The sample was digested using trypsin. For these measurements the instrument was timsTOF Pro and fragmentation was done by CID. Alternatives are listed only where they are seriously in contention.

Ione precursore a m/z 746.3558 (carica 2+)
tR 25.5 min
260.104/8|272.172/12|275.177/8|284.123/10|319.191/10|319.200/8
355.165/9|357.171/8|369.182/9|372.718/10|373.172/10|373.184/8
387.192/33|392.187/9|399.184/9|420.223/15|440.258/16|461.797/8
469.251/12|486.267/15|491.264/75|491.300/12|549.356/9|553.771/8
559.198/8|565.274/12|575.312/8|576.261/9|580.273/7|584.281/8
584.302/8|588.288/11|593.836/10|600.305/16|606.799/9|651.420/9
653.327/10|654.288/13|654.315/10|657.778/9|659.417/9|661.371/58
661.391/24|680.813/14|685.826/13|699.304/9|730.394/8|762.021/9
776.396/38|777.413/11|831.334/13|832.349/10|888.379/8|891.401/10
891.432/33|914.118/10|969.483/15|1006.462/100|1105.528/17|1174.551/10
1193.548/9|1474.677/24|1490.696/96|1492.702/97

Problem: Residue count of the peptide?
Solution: A total of 15 residues.

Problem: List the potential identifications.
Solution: LADSVDDDGLATSGR
Reliability: near certain

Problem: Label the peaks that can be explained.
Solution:
1006.46,y10
491.26,y5
661.37,y7
776.40,y8
891.43,y9
387.19,b4
1105.53,y11
420.22,y4
486.27,b5
680.81,y14-H2O++
831.33,b8
654.29,y13++
1174.55,y12-H2O
369.18,b4-H2O
888.38,b9

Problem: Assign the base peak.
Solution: What appears at m/z 1006.462 is y10, namely the last 10 residues (DDDGLATSGR), charge 1+.